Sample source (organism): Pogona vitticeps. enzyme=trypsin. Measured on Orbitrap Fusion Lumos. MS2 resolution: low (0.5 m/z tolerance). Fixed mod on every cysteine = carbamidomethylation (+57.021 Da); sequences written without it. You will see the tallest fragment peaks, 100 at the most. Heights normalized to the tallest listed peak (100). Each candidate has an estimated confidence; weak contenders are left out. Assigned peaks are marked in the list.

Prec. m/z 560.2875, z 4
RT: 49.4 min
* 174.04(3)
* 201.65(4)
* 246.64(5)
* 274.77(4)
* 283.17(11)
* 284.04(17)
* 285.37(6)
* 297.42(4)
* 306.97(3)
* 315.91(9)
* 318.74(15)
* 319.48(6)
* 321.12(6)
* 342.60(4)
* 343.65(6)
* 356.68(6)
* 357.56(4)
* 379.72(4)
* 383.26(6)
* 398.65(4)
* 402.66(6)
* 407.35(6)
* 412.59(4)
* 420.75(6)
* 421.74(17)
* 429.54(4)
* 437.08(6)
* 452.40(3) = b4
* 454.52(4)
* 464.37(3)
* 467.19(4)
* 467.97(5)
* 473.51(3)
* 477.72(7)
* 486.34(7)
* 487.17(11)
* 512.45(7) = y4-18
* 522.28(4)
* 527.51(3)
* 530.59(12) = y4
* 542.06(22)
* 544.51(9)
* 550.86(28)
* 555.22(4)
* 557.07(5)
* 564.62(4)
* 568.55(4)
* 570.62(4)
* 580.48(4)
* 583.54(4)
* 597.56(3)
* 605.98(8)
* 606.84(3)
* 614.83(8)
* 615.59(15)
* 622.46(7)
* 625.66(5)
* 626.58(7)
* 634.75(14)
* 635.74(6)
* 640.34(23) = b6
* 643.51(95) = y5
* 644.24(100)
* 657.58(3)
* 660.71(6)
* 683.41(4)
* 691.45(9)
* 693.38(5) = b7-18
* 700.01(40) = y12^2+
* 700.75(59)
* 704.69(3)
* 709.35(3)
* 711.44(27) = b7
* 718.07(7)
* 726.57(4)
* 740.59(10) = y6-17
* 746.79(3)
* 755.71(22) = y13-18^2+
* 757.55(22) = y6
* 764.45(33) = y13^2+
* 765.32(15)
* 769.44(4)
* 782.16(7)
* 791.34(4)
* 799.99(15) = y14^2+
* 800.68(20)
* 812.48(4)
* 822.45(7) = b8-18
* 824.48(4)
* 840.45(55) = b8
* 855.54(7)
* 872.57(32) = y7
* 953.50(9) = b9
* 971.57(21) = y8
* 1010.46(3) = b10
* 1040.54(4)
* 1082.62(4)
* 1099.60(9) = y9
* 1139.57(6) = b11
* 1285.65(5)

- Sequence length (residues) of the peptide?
  Its length is 20 residues.

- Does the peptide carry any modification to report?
  No, there is none to report.

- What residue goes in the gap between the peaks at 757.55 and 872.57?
  The residue mass of aspartate (D) is 115.03, which matches the gap of 115.02.

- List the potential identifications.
  KHADGMAELGEQVDNLQRVK
Probability: 0.99
Close rivals: none close

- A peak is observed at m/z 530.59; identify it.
  It is y4 at m/z 530.59: the last 4 residues (QRVK), charge 1+.